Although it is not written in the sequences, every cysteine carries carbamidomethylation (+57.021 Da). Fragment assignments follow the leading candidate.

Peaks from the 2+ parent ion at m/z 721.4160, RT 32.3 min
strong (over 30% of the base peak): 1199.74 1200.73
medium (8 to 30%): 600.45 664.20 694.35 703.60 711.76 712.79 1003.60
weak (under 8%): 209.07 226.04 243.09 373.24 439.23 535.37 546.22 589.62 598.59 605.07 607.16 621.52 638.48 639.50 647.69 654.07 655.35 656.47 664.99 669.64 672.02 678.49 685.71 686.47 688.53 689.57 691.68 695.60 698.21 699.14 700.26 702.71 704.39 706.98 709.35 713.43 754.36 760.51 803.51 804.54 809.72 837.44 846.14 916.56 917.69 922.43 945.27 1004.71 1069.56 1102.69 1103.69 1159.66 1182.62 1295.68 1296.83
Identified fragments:
243.09 b2
373.24 y3
439.23 b4
600.45 y11^2+
621.52 b6-H2O
639.50 b6
664.20 y12^2+
688.53 y6
712.79 p-H2O^2+
754.36 b7
803.51 y7
804.54 y7 M+1
916.56 y8
917.69 y8 M+1
1003.60 y9
1004.71 y9 M+1
1069.56 b10
1102.69 y10
1103.69 y10 M+1
1199.74 y11
1200.73 y11 M+1
1295.68 b12
1296.83 b12 M+1
Rank 1: NKPVSLDSVELIK (prob. 99%)
Modified residues: none; Precursor mass error: -0.9 ppm; Share of listed intensity explained: 64%; Cleavages seen: 9 of 12; Protein's organism: Bacillus subtilis; Neutral mass: 1440.817 Da; Peptide ends: one end was not made by the enzyme; Order taken from the database: S8-E10

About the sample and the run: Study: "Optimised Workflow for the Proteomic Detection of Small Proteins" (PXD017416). The sample was taken from Bacillus subtilis subsp. subtilis str. 168. Recorded for this sample: strain: 168 trp+; material: cells (intracellular proteins); extract: Lys-C digest; method: LTQ Orbitrap Elite, CID. The technique used to fragment the peptides was CID. Fragment tolerance: 0.5 m/z.